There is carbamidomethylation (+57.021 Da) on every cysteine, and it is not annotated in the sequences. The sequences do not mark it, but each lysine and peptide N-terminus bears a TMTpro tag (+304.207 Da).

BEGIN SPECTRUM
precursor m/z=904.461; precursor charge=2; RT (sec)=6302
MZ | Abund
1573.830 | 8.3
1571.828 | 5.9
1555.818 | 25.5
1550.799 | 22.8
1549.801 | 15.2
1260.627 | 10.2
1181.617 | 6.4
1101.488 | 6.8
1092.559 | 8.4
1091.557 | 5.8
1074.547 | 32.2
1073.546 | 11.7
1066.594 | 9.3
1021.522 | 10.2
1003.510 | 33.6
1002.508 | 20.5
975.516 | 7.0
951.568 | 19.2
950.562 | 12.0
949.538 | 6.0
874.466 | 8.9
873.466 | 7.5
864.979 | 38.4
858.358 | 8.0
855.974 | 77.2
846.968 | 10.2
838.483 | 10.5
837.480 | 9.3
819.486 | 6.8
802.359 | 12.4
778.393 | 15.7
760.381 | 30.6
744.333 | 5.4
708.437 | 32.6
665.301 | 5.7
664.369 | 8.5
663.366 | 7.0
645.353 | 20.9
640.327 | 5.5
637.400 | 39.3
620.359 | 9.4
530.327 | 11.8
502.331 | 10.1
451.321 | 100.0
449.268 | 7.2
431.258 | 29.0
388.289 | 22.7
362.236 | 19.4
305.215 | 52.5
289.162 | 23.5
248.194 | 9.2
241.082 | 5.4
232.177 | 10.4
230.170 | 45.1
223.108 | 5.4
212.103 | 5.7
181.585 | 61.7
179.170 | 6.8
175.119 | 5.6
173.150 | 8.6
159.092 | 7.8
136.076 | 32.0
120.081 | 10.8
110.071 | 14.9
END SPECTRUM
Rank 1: GS[Phospho]VDDLEAWK (secure)
Modifications: phosphorylation on S2
Molecular formula: C65[13C]14H125N14[15N]4O27P
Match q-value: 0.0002
From protein: Uncharacterized protein (PF3D7_1248700, Q8I4U7)
Protein's organism: Plasmodium falciparum
Neutral mass: 1806.907 Da
Order not shown by the fragments: S2-D5
Assignments:
159.092: imm W
305.215: cleaved tag
362.236: b1
431.258: b2-H3PO4
451.321: y1
530.327: b3-H3PO4
637.400: y2
645.353: b4-H3PO4
708.437: y3
760.381: b5-H3PO4
837.480: y4
858.358: b5
873.466: b6-H3PO4
950.562: y5
1002.508: b7-H3PO4
1073.546: b8-H3PO4

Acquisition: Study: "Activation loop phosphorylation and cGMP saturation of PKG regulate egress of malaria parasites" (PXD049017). The biological source of the sample is Plasmodium falciparum 3D7. Sample conditions: strain: 3D7; material: schizonts; treatment: compound 2 for 2 h then washout for 15 min; extract: phosphopeptides (SMOAC TiO2 and Fe-NTA), high pH reversed-phase fraction; tmt mix: PKG-GFP control, pkg T695A and pkg T695E lines (rapamycin treated), 3 biological x 2 technical replicates; fraction: 4. The protease here was trypsin. The measurements used Orbitrap Eclipse as the mass spectrometer and HCD for fragmentation.